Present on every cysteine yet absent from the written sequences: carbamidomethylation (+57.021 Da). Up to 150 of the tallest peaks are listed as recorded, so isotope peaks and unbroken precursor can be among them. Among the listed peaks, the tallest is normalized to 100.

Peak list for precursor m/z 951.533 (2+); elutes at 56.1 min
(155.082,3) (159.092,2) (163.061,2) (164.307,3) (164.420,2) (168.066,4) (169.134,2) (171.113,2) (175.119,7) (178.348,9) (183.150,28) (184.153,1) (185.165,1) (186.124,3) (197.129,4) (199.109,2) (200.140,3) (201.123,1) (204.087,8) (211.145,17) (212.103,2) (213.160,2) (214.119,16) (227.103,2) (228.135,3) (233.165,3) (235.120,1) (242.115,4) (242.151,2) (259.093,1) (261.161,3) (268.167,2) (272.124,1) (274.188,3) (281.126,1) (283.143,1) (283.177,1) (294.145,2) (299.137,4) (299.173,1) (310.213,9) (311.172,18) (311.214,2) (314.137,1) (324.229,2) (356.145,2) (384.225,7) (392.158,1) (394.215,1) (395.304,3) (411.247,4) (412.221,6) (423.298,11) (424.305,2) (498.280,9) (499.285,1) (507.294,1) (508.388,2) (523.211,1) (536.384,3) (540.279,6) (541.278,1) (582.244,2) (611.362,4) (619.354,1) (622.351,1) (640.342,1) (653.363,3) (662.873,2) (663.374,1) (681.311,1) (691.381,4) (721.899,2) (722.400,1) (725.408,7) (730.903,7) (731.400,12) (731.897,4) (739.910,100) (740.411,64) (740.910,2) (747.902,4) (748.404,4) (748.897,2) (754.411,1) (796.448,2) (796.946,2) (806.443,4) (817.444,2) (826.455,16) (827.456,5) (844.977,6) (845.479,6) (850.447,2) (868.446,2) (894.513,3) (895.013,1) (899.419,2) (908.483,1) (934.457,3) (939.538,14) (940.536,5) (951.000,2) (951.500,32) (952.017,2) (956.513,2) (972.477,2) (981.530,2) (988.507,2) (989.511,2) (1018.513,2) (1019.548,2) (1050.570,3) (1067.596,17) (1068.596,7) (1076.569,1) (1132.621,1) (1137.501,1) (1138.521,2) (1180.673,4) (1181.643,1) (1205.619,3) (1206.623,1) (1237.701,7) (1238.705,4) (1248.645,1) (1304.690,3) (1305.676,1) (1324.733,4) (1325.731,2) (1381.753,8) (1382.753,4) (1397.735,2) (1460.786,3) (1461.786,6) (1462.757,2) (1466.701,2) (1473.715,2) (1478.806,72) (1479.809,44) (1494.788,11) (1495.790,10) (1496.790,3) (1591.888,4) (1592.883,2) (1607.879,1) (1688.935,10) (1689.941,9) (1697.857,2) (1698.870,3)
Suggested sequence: [Carbamyl]-AVPIPGSGLQLTNISHVR [probable]
Modified residues: carbamylation on the N-terminus
Bonds covered: 17 of 17
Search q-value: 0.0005
Neutral mass: 1901.051 Da
Residues whose order the peaks leave open: none
What each peak is:
ion	m/z
int. PG	155.082
int. VP-CO	169.134
int. GL	171.113
y1	175.119
int. PI-CO	183.150
int. PI-CO M+1	184.153
a2	186.124
int. VP	197.129
int. NI-CO	200.140
int. IS	201.123
int. PI	211.145
b2	214.119
int. NI	228.135
int. PGS	242.115
int. LQ	242.151
int. IPG	268.167
y2	274.188
a3	283.177
int. PGSG	299.137
int. GLQ	299.173
int. VPI	310.213
b3	311.172
int. VPI M+1	311.214
y3-NH3	394.215
y3	411.247
int. PGSGL	412.221
y4	498.280
y4 M+1	499.285
int. PGSGLQ	540.279
int. PGSGLQ M+1	541.278
y5	611.362
y11 2+	619.354
y12 2+	662.873
y12 2+ M+1	663.374
y13 2+	691.381
y6	725.408
y14-H2O 2+	730.903
y14-NH3 2+	731.400
y14-NH3 2+ M+1	731.897
y14 2+	739.910
y14 2+ M+1	740.411
y14 2+ M+2	740.910
y15 2+	796.448
y15 2+ M+1	796.946
y7	826.455
y7 M+1	827.456
y16 2+	844.977
y16 2+ M+1	845.479
y17 2+	894.513
y17 2+ M+1	895.013
y8	939.538
y8 M+1	940.536
y9-NH3	1050.570
y9	1067.596
y9 M+1	1068.596
y10	1180.673
y11	1237.701
y11 M+1	1238.705
y12	1324.733
y12 M+1	1325.731
y13	1381.753
y13 M+1	1382.753
y14-H2O	1460.786
y14-NH3	1461.786
y14	1478.806
y14 M+1	1479.809
y15	1591.888
y15 M+1	1592.883
y16	1688.935
y16 M+1	1689.941

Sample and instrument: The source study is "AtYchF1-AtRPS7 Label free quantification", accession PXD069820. The biological material was derived from Arabidopsis thaliana. Recorded for this sample: material: whole seedlings; time: 11 days old. The proteins had been digested by trypsin. Note that the data were acquired on Orbitrap Fusion Lumos with HCD fragmentation.